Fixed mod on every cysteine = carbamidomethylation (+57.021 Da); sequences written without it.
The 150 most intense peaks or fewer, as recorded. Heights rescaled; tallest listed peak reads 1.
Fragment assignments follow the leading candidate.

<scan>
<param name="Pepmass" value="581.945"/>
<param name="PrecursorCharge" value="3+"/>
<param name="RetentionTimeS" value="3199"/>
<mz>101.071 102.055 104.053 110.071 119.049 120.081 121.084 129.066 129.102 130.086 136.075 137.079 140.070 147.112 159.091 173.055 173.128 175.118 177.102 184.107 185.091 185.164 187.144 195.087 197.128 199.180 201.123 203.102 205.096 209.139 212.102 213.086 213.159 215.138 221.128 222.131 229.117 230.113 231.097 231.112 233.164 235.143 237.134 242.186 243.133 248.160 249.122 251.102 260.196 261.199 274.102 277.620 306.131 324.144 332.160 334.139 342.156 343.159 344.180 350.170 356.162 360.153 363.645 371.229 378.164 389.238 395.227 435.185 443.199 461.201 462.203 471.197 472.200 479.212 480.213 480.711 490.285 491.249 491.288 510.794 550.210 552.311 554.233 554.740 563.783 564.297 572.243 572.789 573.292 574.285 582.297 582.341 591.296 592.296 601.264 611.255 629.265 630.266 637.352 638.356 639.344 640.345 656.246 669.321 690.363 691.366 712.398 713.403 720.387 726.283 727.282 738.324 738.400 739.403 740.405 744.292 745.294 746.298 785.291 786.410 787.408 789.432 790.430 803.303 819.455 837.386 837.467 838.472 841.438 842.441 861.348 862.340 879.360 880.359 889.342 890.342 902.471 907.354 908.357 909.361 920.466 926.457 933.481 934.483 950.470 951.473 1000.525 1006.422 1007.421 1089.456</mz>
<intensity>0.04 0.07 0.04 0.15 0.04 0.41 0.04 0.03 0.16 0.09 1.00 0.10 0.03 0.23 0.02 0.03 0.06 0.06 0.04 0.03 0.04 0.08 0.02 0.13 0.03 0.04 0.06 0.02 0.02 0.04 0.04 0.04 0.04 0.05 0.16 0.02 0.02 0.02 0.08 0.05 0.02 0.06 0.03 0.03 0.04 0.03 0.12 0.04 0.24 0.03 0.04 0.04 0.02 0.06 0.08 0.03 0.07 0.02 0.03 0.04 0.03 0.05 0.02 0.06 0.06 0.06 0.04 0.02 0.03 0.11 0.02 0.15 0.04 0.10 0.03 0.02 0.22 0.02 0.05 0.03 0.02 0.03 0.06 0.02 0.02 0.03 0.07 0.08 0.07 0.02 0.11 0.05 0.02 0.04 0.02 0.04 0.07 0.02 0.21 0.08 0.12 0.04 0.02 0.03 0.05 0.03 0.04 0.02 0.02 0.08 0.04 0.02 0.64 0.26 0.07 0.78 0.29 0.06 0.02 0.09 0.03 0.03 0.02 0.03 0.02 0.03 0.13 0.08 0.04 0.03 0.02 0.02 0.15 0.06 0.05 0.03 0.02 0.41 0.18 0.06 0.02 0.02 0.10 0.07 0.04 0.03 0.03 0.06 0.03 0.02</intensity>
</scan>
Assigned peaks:
* 102.06 = imm(E)
* 110.07 = imm(H)
* 120.08 = imm(F)
* 121.08 = imm(F) iso1
* 129.10 = y1-H2O
* 130.09 = y1-NH3
* 136.08 = imm(Y)
* 137.08 = imm(Y) iso1
* 147.11 = y1
* 173.06 = internal-GD
* 173.13 = internal-VT-CO
* 177.10 = internal-GF-CO
* 195.09 = b2
* 201.12 = internal-VT
* 203.10 = internal-ET-CO
* 205.10 = internal-GF
* 213.09 = internal-ET-H2O
* 215.14 = internal-EI-CO
* 221.13 = internal-TF-CO
* 222.13 = internal-TF-CO iso1
* 231.10 = internal-ET
* 231.11 = internal-TF-H2O
* 237.13 = y4-NH3++
* 242.19 = y2-H2O
* 243.13 = internal-EI
* 249.12 = internal-TF
* 260.20 = y2
* 261.20 = y2 iso1
* 274.10 = internal-TGD
* 277.62 = b5-H2O++
* 306.13 = b6-H2O++
* 324.14 = b3-H2O
* 332.16 = internal-TFT-H2O
* 334.14 = internal-GFE
* 342.16 = b3
* 343.16 = b3 iso1
* 344.18 = internal-TEI
* 350.17 = internal-TFT
* 360.15 = internal-FET-H2O
* 363.65 = b7-H2O++
* 371.23 = y3-H2O
* 378.16 = internal-FET
* 389.24 = y3
* 435.19 = internal-GFET
* 443.20 = a4
* 471.20 = b4
* 472.20 = b4 iso1
* 479.21 = internal-DYVT
* 480.21 = internal-DYVT iso1
* 490.29 = y4
* 491.25 = internal-FTEI
* 491.29 = y4 iso1
* 554.23 = b10++
* 572.24 = b5
* 611.26 = b6-H2O
* 629.27 = b6
* 630.27 = b6 iso1
* 637.35 = y5
* 638.36 = y5 iso1
* 720.39 = y6-H2O
* 726.28 = b7-H2O
* 727.28 = b7-H2O iso1
* 738.40 = y6
* 739.40 = y6 iso1
* 740.41 = y6 iso2
* 744.29 = b7
* 745.29 = b7 iso1
* 746.30 = b7 iso2
* 819.46 = y7-H2O
* 837.47 = y7
* 838.47 = y7 iso1
* 879.36 = a8
* 880.36 = a8 iso1
* 889.34 = b8-H2O
* 890.34 = b8-H2O iso1
* 907.35 = b8
* 908.36 = b8 iso1
* 909.36 = b8 iso2
* 1000.53 = y8
* 1006.42 = b9
* 1007.42 = b9 iso1
* 1089.46 = b10-H2O
Candidate peptides:
#1 HGFETGDYVTFTEIK	99%
PTMs: none
Formula: C80H114N18O26
Calculated mass: 1742.8152 Da
Bond coverage: 13 of 14
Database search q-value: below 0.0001
Protein match: E1 ubiquitin-activating enzyme (LOC116294644, A0A6P8HP33)
Residues: 246-260
Neutral mass: 1742.813 Da
Order taken from the database: H1-G2

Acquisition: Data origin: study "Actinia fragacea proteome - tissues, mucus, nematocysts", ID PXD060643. The specimen is from Actinia fragacea. Sample conditions: material: nematocysts; extract: SDT buffer protein extract, trypsin digest. Proteolysis: trypsin. Instrument used: Q Exactive HF.